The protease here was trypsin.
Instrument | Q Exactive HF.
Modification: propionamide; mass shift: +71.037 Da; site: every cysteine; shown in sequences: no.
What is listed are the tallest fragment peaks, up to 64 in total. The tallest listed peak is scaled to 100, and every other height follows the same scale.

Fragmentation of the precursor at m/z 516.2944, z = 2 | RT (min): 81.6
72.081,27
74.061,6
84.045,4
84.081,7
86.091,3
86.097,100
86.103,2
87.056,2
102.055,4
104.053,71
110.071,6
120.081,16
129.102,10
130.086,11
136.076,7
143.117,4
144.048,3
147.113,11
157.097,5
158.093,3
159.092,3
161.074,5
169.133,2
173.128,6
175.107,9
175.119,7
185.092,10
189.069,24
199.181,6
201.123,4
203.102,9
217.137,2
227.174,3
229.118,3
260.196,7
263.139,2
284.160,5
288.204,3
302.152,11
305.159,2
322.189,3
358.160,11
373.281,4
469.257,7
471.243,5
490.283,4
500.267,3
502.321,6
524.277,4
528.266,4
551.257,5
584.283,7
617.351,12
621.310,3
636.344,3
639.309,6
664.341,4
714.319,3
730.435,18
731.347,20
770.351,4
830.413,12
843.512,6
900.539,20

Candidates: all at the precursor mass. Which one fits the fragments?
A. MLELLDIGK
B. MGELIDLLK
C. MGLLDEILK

Answer C: MGLLDEILK. Ion types: b and y; matched: 2 for A, 6 for B and 10 for C.

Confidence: 99%
Annotation: y1 (147.113), y2 (260.196), y3 (373.281), y4 (502.321), y5 (617.351), y6 (730.435), y7 (843.512), y8 (900.539), b2 (189.069), b3 (302.152), y1-H2O (129.102), y1-NH3 (130.086), a2 (161.074), int. LL-CO (199.181), int. LD-CO (201.123), int. LL (227.174), int. LD (229.118), int. LDE (358.160), int. LLDE (471.243), imm E-H2O (84.045), imm K-NH3 (84.081), imm L/I (86.097), imm E (102.055), imm M (104.053)